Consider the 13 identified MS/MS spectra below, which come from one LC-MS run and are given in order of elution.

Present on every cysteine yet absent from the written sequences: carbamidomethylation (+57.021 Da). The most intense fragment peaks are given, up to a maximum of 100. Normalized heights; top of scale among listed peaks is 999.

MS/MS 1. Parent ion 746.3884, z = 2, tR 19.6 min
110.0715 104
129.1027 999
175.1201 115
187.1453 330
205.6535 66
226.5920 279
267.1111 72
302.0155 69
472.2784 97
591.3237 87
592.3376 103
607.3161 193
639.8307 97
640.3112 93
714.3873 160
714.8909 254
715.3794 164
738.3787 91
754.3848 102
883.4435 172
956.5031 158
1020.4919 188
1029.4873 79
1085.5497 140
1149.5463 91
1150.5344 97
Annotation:
175.1201  y1 +R
591.3237  y5
754.3848  y6 +Y
883.4435  y7 +E
1020.4919  y8 +H
1149.5463  y9 +E
472.2784  b4
738.3787  b6 +HE
956.5031  y8-CH4SO
187.1453  a2
714.3873  p-CH4SO 2+
110.0715  H immonium
714.8909  p-CH4SO 2+ M+1
Best candidate: TLKEHEYIGM[+15.9949]VR (prob. 99%)
PTMs: oxidation on M10 | Intensity explained: 44% | Neutral mass: 1490.762 Da

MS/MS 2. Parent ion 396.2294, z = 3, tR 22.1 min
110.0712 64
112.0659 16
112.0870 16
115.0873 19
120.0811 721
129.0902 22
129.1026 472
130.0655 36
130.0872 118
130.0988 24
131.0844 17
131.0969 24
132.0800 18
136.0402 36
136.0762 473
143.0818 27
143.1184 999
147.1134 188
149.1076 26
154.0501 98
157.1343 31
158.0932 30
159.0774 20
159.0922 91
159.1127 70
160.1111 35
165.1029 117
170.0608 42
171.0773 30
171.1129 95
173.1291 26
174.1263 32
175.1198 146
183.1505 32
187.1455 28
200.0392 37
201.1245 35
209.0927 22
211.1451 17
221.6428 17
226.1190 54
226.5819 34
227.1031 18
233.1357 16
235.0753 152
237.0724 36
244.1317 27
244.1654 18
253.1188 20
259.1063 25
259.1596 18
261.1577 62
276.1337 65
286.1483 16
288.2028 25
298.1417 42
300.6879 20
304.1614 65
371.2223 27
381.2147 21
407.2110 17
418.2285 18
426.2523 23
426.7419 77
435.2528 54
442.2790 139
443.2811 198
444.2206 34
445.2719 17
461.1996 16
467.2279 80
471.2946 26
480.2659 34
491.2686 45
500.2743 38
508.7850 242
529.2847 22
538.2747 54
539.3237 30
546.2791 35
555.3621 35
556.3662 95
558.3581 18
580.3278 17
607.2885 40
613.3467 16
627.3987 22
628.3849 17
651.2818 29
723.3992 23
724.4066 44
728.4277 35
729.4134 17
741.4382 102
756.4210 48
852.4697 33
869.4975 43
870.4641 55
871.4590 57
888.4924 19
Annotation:
147.1134  y1 +K
261.1577  y2 +N
471.2946  y4 +PL
627.3987  y5 +R
741.4382  y6 +N
371.2223  y6 2+
869.4975  y7 +Q
435.2528  y7 2+
508.7850  y8 2+ +F
171.1129  b2 +GI
129.1026  y1-H2O
130.0872  y1-NH3
244.1317  y2-NH3
724.4066  y6-NH3
852.4697  y7-NH3
426.7419  y7-NH3 2+
500.2743  y8-NH3 2+
143.1184  a2
183.1505  internal PL-CO
211.1451  internal PL
276.1337  internal FQ
546.2791  internal FQNR
112.0870  R-NH3 immonium
120.0811  F immonium
Best candidate: GIFQNRPLNK (prob. 99%)
PTMs: none | Intensity explained: 50% | Neutral mass: 1185.666 Da

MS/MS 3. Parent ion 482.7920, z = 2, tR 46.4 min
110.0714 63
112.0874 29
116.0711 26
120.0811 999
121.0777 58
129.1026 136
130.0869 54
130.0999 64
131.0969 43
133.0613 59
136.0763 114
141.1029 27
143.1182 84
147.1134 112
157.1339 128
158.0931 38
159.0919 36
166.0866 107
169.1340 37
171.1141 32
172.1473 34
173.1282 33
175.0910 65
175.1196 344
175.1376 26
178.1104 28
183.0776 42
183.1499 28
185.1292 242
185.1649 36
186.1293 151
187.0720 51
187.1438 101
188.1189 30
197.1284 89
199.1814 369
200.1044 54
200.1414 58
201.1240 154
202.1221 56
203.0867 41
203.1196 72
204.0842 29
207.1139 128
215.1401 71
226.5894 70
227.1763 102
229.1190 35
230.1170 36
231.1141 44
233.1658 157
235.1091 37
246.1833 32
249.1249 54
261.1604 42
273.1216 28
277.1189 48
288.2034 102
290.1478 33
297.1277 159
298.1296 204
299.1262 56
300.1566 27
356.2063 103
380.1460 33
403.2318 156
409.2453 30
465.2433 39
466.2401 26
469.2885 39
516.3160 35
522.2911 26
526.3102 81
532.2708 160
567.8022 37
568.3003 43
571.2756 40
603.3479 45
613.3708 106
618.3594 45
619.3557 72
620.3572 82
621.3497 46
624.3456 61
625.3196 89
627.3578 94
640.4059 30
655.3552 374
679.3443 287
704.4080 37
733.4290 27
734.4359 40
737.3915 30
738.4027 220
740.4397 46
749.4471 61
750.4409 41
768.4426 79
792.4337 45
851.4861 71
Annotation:
147.1134  y1 +K
246.1833  y2 +V
409.2453  y3 +Y
625.3196  y5 +TD
738.4027  y6 +L
851.4861  y7 +L
227.1763  b2 +LL
129.1026  y1-H2O
130.0869  y1-NH3
199.1814  a2
136.0763  Y immonium
Best candidate: LLLTDYVK (prob. 90%)
PTMs: none | Intensity explained: 15% | Neutral mass: 963.569 Da
Likely co-fragmented peptide: RAQLGEIFELDR, 3+, precursor 482.93. Ions: y1 175.1196, y2 290.1478, b3 356.2063, y3 403.2318, b4 469.2885, b5 526.3102, y4 532.2708, b6 655.3552, y5 679.3443, b7 768.4426

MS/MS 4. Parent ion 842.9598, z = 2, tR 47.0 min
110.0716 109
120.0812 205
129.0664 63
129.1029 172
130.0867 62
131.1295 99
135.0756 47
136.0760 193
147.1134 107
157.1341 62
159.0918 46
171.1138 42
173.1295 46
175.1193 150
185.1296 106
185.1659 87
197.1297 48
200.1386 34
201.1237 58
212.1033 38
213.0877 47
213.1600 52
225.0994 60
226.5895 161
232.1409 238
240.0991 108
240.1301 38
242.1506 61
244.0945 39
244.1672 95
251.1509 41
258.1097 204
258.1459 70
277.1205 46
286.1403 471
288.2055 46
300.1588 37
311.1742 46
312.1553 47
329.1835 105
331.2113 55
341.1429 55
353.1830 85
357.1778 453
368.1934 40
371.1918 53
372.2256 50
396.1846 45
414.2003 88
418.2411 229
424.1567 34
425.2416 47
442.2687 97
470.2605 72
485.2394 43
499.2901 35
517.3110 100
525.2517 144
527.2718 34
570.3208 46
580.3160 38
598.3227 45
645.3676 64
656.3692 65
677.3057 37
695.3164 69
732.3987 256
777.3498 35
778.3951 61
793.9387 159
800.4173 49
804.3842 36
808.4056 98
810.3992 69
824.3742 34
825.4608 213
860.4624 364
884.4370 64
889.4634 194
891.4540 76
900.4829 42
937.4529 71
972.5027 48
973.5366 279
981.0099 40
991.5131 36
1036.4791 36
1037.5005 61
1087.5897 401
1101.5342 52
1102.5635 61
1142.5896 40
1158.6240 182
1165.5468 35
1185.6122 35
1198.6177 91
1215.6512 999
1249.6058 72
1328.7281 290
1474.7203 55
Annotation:
175.1193  y1 +R
232.1409  y2 +G
331.2113  y3 +V
418.2411  y4 +S
517.3110  y5 +V
645.3676  y6 +Q
732.3987  y7 +S
860.4624  y8 +Q
973.5366  y9 +L
1087.5897  y10 +N
1158.6240  y11 +A
1215.6512  y12 +G
1328.7281  y13 +L
286.1403  b3 +GDL
357.1778  b4 +A
470.2605  b5 +L
598.3227  b7 +GA
1198.6177  y12-NH3
580.3160  b7-H2O
258.1459  a3
329.1835  a4
442.2687  a5
129.0664  internal GA
157.1341  internal LA-CO
171.1138  internal LG
185.1296  internal LA
242.1506  internal LQ
Best candidate: GDLALGANLQSQVSVGR (prob. 99%)
PTMs: none | Intensity explained: 51% | Neutral mass: 1683.905 Da

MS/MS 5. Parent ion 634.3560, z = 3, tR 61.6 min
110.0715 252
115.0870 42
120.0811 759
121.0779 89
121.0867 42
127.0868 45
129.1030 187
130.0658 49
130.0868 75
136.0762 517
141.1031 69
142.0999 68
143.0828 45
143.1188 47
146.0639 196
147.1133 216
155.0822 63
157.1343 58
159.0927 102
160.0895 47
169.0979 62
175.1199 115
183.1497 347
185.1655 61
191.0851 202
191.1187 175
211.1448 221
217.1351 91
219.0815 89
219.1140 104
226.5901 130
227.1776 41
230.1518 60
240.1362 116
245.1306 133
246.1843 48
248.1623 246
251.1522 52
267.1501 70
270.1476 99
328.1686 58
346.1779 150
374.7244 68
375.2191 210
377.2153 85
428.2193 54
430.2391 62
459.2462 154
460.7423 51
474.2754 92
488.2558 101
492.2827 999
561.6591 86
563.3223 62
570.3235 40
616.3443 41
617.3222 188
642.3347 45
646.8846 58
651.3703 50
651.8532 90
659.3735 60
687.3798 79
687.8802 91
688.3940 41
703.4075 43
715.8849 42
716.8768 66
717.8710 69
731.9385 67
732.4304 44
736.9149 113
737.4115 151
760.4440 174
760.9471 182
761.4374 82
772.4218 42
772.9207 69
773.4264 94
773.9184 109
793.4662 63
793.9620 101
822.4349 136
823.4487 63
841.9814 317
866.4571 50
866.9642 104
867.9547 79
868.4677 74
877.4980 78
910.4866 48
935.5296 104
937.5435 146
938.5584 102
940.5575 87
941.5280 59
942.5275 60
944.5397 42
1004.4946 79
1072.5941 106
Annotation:
147.1133  y1 +K
246.1843  y2 +V
659.3735  y6
822.4349  y7 +Y
935.5296  y8 +L
1072.5941  y9 +H
687.3798  y12 2+ +STL
736.9149  y13 2+ +V
793.4662  y14 2+ +L
841.9814  y15 2+ +P
561.6591  y15 3+
219.0815  b2 +MS
129.1030  y1-H2O
130.0868  y1-NH3
642.3347  y6-NH3
191.0851  a2
110.0715  H immonium
136.0762  Y immonium
687.8802  y12 2+ M+1
737.4115  y13 2+ M+1
793.9620  y14 2+ M+1
Best candidate: MSPLVSTLHLYDIANVK (prob. 90%)
PTMs: none | Intensity explained: 26% | Neutral mass: 1900.046 Da

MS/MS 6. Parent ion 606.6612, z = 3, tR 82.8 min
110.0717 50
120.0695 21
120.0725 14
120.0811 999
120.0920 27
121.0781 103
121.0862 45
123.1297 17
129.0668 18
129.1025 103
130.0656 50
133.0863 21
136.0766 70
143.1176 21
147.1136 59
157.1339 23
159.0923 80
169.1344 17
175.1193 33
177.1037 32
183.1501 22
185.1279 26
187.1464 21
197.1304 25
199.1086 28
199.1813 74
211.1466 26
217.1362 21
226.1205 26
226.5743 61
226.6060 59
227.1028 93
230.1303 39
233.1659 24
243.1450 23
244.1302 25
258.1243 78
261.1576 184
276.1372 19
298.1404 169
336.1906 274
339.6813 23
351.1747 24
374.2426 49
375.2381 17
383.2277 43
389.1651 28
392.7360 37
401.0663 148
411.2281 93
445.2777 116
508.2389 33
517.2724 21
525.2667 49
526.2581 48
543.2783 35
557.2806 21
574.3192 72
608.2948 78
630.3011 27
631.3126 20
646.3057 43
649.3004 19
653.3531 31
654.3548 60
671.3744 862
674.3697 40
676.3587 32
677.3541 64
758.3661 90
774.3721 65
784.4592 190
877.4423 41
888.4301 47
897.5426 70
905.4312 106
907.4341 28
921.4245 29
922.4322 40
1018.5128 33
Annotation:
147.1136  y1 +K
261.1576  y2 +N
374.2426  y3 +L
445.2777  y4 +A
574.3192  y5 +E
671.3744  y6 +P
336.1906  y6 2+
784.4592  y7 +I
392.7360  y7 2+
897.5426  y8 +I
258.1243  b2 +WA
646.3057  b6
774.3721  b8 +AG
921.4245  b9 +F
129.1025  y1-H2O
243.1450  y2-H2O
244.1302  y2-NH3
654.3548  y6-NH3
230.1303  a2
129.0668  internal GA
157.1339  internal AL-CO
183.1501  internal IP-CO
185.1279  internal AL
199.1086  internal PE-CO
211.1466  internal IP
227.1028  internal PE
276.1372  internal AGF
298.1404  internal PEA
411.2281  internal IPEA
525.2667  internal PEALN
120.0811  F immonium
159.0923  W immonium
121.0862  F immonium M+1
Best candidate: WAM[+15.9949]LGAAGFIIPEALNK (prob. 99%)
PTMs: oxidation on M3 | Intensity explained: 68% | Neutral mass: 1816.962 Da

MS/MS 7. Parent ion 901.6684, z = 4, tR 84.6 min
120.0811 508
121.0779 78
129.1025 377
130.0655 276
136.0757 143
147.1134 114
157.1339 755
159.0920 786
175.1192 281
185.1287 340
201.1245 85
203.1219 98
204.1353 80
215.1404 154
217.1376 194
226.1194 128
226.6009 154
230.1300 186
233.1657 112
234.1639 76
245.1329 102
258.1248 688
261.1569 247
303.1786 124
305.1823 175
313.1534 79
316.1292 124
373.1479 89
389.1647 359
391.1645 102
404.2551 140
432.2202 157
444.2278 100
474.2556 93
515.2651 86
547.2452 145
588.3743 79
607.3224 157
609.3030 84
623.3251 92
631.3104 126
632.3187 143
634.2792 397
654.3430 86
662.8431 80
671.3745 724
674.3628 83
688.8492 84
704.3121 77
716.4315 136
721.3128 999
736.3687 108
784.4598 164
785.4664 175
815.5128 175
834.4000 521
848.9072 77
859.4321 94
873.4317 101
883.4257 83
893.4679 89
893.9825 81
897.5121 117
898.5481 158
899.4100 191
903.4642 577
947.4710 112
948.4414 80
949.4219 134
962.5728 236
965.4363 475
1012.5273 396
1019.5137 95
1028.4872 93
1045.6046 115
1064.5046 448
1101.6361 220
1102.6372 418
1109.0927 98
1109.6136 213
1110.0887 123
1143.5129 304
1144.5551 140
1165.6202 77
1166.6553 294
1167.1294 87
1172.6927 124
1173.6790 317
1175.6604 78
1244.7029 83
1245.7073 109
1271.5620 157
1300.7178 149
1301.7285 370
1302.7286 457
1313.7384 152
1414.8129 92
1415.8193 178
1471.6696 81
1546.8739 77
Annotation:
175.1192  y1 +R
303.1786  y2 +Q
432.2202  y3 +E
547.2452  y4 +D
634.2792  y5 +S
721.3128  y6 +S
834.4000  y7 +L
965.4363  y8 +M
1064.5046  y9 +V
185.1287  b2 +AI
157.1339  a2
373.1479  internal WEG
120.0811  F immonium
159.0920  W immonium
Best candidate: AIMSNEEFDNLKEELMWEGSSVVMLSSDEQR (prob. 90%)
PTMs: none | Intensity explained: 30% | Neutral mass: 3602.644 Da
Likely co-fragmented peptide: WAMLGAAGFIIPEALNK, 2+, precursor 901.49. Ions: y1 147.1134, b2 258.1248, y2 261.1569, b3 389.1647, y6 671.3745, y7 784.4598, y10 1101.6361

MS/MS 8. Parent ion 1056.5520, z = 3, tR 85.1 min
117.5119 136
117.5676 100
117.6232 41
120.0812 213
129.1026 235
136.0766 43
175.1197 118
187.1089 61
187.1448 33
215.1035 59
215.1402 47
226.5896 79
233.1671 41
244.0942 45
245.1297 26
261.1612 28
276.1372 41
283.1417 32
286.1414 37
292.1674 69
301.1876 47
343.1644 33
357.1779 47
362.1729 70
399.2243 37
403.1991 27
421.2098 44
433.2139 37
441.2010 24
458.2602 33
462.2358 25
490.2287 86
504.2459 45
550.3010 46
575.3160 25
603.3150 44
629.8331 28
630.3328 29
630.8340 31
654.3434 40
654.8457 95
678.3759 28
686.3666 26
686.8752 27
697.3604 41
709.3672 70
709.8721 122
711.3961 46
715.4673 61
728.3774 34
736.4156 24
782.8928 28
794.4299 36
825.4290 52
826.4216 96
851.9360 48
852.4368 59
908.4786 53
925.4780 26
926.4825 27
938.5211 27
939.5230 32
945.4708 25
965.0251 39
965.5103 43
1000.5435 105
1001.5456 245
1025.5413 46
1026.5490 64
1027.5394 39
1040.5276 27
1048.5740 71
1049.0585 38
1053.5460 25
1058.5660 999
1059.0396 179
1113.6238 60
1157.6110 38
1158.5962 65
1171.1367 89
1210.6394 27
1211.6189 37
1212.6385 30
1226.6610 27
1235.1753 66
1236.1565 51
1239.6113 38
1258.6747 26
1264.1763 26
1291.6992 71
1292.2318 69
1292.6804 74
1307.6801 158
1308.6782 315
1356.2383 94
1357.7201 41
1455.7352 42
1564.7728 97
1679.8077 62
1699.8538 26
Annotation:
175.1197  y1 +R
825.4290  y7
938.5211  y8 +I
1025.5413  y9 +S
1210.6394  y11 +GQ
1307.6801  y12 +P
654.3434  y12 2+
458.2602  b4
945.4708  b8
1157.6110  b10 +IV
1258.6747  b11 +T
629.8331  b11 2+
686.3666  b12 2+ +L
1564.7728  y14-H2O
782.8928  y14-H2O 2+
1679.8077  y15-H2O
1040.5276  b9-H2O
120.0812  F immonium
630.3328  b11 2+ M+1
630.8340  b11 2+ M+2
939.5230  y8 M+1
Best candidate: TDKIKDEDIVTLVDQFPGQSIDFFGALR (prob. 90%)
PTMs: none | Intensity explained: 17% | Neutral mass: 3166.634 Da

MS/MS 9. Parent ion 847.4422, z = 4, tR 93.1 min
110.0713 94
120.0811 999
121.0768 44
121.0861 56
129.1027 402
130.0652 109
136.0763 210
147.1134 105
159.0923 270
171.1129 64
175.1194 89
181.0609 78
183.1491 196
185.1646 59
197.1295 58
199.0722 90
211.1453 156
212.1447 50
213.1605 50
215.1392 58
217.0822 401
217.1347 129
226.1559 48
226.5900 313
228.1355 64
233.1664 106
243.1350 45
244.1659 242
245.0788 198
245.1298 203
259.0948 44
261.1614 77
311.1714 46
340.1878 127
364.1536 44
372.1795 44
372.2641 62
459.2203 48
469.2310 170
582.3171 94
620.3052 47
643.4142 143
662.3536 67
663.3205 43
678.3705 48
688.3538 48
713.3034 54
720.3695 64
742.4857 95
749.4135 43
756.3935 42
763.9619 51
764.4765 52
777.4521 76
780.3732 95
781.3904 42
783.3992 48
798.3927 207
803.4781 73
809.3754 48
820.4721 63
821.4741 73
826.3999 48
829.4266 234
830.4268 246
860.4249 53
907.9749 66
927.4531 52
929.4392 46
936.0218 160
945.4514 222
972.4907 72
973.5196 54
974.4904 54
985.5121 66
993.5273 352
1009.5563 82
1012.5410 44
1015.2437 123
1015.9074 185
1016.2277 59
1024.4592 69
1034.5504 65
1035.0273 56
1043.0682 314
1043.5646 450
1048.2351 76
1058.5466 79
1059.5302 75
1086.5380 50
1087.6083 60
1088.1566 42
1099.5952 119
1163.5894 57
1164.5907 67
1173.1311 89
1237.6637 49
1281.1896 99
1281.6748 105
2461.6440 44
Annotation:
147.1134  y1 +K
244.1659  y2 +P
372.2641  y3 +K
643.4142  y6 +SAL
215.1392  y6 3+
742.4857  y7 +V
763.9619  y14 2+
821.4741  y15 2+ +D
936.0218  y17 2+ +ND
993.5273  y18 2+ +D
1043.0682  y19 2+ +V
1099.5952  y20 2+ +L
1173.1311  y21 2+ +F
1237.6637  y22 2+ +E
1281.1896  y23 2+ +S
1048.2351  y28 3+
245.0788  b2 +DE
713.3034  b6
129.1027  y1-H2O
226.1559  y2-H2O
1034.5504  y19-NH3 2+
1024.4592  b9-H2O
217.0822  a2
340.1878  internal EPL
364.1536  internal SEF
372.1795  internal LEE
469.2310  internal EPLE
582.3171  internal PLEEI
120.0811  F immonium
121.0861  F immonium M+1
1043.5646  y19 2+ M+1
Best candidate: DEPLEEISEFLVDNDDVLDKESIVSALKPK (prob. 99%)
PTMs: none | Intensity explained: 46% | Neutral mass: 3385.740 Da

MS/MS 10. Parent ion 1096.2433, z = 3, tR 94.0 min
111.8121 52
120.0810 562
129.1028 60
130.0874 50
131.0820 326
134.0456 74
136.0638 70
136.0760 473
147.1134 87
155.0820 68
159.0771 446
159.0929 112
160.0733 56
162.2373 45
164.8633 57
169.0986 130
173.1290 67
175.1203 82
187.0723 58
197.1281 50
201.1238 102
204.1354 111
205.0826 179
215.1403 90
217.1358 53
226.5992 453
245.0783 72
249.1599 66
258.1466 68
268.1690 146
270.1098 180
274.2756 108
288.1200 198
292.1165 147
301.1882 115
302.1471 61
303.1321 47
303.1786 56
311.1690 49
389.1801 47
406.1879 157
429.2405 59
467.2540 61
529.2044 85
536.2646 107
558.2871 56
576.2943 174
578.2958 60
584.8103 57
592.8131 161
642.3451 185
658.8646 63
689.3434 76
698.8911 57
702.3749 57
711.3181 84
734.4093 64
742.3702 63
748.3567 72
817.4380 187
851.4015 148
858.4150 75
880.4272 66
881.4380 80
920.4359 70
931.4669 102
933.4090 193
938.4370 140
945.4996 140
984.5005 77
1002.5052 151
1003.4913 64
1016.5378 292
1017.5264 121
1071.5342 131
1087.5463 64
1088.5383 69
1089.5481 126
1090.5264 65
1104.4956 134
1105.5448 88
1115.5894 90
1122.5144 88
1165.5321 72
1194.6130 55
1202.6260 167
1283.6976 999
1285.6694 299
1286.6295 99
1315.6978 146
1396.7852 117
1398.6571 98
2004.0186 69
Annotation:
175.1203  y1 +R
406.1879  y3 +AC
576.2943  y5 +GI
817.4380  y8 +GAI
945.4996  y9 +Q
1016.5378  y10 +A
1115.5894  y11 +V
1283.6976  y13 +PA
642.3451  y13 2+
1396.7852  y14 +L
698.8911  y14 2+
931.4669  b8
1002.5052  b9 +A
1089.5481  b10 +S
1202.6260  b11 +I
1315.6978  b12 +L
2004.0186  b18
984.5005  b9-H2O
1071.5342  b10-H2O
536.2646  b10-H2O 2+
592.8131  b11-H2O 2+
258.1466  internal VAS
268.1690  internal PAV
Best candidate: RLSMTENVASILSLDEMLPAVAQGAIGIACR (prob. 90%)
PTMs: only the fixed ones | Intensity explained: 33% | Neutral mass: 3285.708 Da

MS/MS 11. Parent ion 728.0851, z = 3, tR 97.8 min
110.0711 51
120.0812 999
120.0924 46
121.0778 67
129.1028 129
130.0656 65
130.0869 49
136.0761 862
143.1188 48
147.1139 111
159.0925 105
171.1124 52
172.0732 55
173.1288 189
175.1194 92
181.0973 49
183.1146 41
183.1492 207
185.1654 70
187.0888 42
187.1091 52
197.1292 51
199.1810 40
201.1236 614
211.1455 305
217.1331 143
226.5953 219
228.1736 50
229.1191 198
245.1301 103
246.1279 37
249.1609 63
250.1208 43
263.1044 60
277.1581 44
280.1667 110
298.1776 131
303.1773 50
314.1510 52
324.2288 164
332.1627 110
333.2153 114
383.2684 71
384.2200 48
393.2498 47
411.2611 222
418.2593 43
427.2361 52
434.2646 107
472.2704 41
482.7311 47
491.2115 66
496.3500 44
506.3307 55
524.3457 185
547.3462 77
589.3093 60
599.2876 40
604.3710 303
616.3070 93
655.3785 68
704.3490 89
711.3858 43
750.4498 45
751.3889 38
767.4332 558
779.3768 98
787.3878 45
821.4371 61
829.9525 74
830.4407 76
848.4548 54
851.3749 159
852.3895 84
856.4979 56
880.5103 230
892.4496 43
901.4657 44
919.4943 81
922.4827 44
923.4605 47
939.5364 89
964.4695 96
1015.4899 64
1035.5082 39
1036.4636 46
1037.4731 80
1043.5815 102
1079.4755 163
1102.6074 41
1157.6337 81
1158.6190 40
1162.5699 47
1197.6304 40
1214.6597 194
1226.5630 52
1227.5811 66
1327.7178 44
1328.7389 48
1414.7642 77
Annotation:
147.1139  y1 +K
333.2153  y3 +SV
434.2646  y4 +T
547.3462  y5 +L
604.3710  y6 +G
767.4332  y7 +Y
384.2200  y7 2+
880.5103  y8 +L
1043.5815  y9 +Y
1157.6337  y10 +N
1214.6597  y11 +G
1327.7178  y12 +L
1414.7642  y13 +S
829.9525  y15 2+ +PF
201.1236  b2 +LS
298.1776  b3 +P
411.2611  b4 +L
524.3457  b5 +L
129.1028  y1-H2O
130.0869  y1-NH3
228.1736  y2-H2O
1197.6304  y11-NH3
821.4371  y15-NH3 2+
183.1146  b2-H2O
280.1667  b3-H2O
393.2498  b4-H2O
506.3307  b5-H2O
750.4498  b7-H2O
173.1288  a2
383.2684  a4
496.3500  a5
143.1188  internal LG-CO
171.1124  internal LG
172.0732  internal GN
183.1492  internal PL-CO
187.1091  internal SV
211.1455  internal PL
217.1331  internal PF-CO
245.1301  internal PF
249.1609  internal YL-CO
277.1581  internal YL
314.1510  internal PFS-H2O
324.2288  internal PLL
332.1627  internal PFS
120.0812  F immonium
136.0761  Y immonium
Best candidate: LSPLLPFSLGNYLYGLTSVK (prob. 99%)
PTMs: none | Intensity explained: 67% | Neutral mass: 2181.233 Da

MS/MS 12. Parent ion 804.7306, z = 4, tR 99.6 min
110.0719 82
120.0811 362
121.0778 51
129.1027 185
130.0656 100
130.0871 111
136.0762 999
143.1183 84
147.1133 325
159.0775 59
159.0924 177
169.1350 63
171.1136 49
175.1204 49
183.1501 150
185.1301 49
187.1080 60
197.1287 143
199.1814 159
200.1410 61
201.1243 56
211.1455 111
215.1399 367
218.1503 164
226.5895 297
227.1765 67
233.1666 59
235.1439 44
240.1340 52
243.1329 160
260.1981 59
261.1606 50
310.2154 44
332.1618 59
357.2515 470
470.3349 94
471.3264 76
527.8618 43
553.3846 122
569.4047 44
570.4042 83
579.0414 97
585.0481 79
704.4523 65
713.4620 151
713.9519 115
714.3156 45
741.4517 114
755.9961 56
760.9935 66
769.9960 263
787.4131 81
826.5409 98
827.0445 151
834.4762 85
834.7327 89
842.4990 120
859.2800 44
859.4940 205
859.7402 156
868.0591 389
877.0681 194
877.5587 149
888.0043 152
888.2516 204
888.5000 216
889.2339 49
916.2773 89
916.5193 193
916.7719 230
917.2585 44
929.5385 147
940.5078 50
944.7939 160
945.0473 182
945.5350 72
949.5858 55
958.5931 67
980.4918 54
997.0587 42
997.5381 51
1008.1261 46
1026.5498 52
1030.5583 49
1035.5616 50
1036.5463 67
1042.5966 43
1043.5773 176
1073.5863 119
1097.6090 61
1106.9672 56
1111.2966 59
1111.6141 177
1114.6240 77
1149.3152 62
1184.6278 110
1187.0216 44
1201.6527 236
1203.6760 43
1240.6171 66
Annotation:
147.1133  y1 +K
260.1981  y2 +I
357.2515  y3 +P
470.3349  y4 +L
569.4047  y5 +V
741.4517  y7 +GD
842.4990  y8 +T
929.5385  y9 +S
1043.5773  y10 +N
1114.6240  y11 +A
1201.6527  y12 +S
888.5000  y26 3+
553.3846  b5
471.3264  b8 2+ +KFL
527.8618  b9 2+ +I
713.4620  b14 2+
769.9960  b15 2+ +L
826.5409  b16 2+ +L
877.0681  b17 2+ +T
585.0481  b17 3+
958.5931  b18 2+ +Y
1008.1261  b19 2+ +V
129.1027  y1-H2O
130.0871  y1-NH3
1026.5498  y10-NH3
1184.6278  y12-NH3
704.4523  b14-H2O 2+
760.9935  b15-H2O 2+
868.0591  b17-H2O 2+
949.5858  b18-H2O 2+
143.1183  internal GL-CO
159.0775  internal SA
171.1136  internal GL
183.1501  internal LP-CO
187.1080  internal VS
197.1287  internal LT-H2O
199.1814  internal LL-CO
201.1243  internal SL
211.1455  internal LP
215.1399  internal LT
227.1765  internal LL
233.1666  internal FL-CO
261.1606  internal FL
310.2154  internal VLP
120.0811  F immonium
136.0762  Y immonium
827.0445  b16 2+ M+1
Best candidate: RGLLLKFLILGGGSLLTYVSANSTGDVLPIK (prob. 99%)
PTMs: none | Intensity explained: 59% | Neutral mass: 3214.893 Da

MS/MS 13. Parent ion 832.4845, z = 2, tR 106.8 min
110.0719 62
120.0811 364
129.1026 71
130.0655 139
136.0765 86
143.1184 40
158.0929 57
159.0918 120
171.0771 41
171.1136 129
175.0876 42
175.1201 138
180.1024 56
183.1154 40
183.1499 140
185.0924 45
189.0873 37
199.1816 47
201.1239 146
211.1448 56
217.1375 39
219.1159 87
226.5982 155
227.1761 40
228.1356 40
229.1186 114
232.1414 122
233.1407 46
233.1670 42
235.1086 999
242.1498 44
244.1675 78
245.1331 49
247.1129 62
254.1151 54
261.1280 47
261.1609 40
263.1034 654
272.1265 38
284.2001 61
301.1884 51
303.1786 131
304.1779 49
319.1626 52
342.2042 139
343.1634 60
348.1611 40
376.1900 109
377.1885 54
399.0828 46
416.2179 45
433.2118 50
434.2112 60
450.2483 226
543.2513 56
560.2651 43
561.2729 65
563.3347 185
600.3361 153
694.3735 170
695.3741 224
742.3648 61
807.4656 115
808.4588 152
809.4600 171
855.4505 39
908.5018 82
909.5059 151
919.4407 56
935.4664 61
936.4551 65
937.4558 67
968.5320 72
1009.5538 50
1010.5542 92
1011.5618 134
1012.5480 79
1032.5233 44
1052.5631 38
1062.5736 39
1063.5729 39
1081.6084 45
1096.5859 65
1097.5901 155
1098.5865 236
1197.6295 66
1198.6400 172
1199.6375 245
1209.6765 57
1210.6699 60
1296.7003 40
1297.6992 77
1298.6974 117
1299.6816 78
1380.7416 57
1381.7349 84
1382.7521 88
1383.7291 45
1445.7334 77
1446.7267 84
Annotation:
244.1675  y2 +PK
742.3648  y6
855.4505  y7 +I
968.5320  y8 +I
1081.6084  y9 +I
1209.6765  y10 +Q
229.1186  b2 +ID
342.2042  b3 +L
129.1026  y1-H2O
201.1239  a2
120.0811  F immonium
136.0765  Y immonium
1210.6699  y10 M+1
Best candidate: IDLIQIIIYMGFPK (prob. 90%)
PTMs: none | Intensity explained: 13% | Neutral mass: 1662.954 Da

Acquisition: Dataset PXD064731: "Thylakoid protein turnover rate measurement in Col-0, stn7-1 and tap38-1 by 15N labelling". Organism: Arabidopsis thaliana. Thylakoid proteins reduced (TCEP), alkylated (iodoacetamide), trypsin in-solution digest, C18 desalting; nano-LC (Ultimate 3000, PepMap C18) on Orbitrap Exploris 240 with a long acetonitrile gradient; 15N metabolic labelling for turnover. Sample details: strain: Col-0; genotype: wild type; treatment: 15N metabolic labelling. For digestion, trypsin was used. The peptide ions were fragmented by HCD; the mass spectrometer was Orbitrap Exploris 240.